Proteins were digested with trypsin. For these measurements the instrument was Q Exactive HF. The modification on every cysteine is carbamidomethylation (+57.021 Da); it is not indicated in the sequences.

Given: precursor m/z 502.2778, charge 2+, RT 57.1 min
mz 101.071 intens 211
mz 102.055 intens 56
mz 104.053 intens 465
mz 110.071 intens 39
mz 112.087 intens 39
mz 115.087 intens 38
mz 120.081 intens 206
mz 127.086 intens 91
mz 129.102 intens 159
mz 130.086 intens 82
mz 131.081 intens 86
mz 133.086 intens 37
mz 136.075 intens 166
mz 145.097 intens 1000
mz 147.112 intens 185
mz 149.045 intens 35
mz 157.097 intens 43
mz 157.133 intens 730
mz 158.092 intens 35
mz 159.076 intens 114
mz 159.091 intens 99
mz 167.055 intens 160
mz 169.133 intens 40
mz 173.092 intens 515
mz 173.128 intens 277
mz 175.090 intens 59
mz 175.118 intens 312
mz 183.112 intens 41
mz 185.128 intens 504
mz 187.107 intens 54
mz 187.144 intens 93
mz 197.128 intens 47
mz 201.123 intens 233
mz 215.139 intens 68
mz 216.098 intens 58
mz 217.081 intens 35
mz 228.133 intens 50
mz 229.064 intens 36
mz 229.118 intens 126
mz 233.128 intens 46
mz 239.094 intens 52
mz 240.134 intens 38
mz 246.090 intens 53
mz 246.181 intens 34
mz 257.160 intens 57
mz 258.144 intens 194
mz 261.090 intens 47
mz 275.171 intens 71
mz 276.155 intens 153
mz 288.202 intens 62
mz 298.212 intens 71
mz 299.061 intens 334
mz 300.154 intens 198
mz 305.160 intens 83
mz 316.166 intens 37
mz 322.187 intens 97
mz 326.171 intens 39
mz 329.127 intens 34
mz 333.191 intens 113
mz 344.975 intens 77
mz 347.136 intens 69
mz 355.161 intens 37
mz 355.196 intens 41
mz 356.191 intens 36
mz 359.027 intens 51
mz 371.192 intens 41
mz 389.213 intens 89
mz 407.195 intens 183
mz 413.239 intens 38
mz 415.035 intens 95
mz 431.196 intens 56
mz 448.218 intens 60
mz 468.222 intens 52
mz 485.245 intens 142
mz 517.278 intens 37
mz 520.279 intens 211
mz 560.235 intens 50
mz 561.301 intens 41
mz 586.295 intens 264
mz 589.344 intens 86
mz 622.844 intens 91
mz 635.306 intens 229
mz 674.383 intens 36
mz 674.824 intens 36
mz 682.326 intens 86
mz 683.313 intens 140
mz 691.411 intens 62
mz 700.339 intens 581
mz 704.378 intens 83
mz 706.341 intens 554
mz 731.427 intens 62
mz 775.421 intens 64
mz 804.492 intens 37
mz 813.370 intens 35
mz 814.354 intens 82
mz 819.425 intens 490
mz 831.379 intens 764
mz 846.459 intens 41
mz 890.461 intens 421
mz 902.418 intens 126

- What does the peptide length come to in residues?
  Number of residues: 9.

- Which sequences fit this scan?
  * LAIADLMEK [99%]

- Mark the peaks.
  147.112 (y1); 276.155 (y2); 407.195 (y3); 520.279 (y4); 635.306 (y5); 706.341 (y6); 819.425 (y7); 890.461 (y8); 185.128 (b2); 298.212 (b3); 129.102 (y1-H2O); 130.086 (y1-NH3); 258.144 (y2-H2O); 157.133 (a2); 300.154 (internal IAD); 371.192 (internal AIAD); 413.239 (internal IADL); 431.196 (internal ADLM); 102.055 (imm. E); 104.053 (imm. M)